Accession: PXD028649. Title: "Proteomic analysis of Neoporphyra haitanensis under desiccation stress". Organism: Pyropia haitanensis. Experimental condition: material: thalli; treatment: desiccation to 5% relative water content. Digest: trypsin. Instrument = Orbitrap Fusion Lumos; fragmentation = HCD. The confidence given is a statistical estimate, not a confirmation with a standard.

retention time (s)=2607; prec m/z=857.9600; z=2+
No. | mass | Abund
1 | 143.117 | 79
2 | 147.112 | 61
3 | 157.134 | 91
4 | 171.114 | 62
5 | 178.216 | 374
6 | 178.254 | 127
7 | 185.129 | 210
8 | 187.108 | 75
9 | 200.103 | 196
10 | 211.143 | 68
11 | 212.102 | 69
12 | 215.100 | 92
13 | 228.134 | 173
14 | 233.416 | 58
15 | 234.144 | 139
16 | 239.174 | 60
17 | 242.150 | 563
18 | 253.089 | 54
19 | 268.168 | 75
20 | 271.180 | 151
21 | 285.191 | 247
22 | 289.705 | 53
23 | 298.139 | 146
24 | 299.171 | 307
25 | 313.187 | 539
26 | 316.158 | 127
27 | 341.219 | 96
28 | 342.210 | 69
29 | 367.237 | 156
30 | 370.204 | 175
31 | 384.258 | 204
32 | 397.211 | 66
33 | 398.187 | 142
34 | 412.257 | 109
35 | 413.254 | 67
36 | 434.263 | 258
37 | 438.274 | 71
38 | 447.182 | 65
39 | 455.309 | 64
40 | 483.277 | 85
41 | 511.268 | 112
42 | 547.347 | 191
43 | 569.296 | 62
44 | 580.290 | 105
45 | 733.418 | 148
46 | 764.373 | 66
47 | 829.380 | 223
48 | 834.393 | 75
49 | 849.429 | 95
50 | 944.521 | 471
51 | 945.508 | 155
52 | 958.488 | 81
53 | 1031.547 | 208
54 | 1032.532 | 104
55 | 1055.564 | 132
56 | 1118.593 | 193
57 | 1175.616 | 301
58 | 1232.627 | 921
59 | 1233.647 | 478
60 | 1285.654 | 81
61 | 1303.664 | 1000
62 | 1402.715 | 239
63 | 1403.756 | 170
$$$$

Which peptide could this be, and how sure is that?
LAGAVAGGSSPNWLSISK (very strong, 99%)

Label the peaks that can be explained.
143.117 int. AV-28; 147.112 y1; 157.134 a2; 171.114 int. AV; 185.129 b2; 200.103 int. AGA; 212.102 int. PN; 228.134 int. GAV; 234.144 y2; 242.150 b3; 285.191 a4; 299.171 int. AGAV; 313.187 b4; 384.258 a5; 412.257 b5; 434.263 y4; 511.268 int. PNWL; 547.347 y5; 733.418 y6; 944.521 y8; 1031.547 y9; 1118.593 y10; 1175.616 y11; 1232.627 y12; 1285.654 y13-18; 1303.664 y13; 1402.715 y14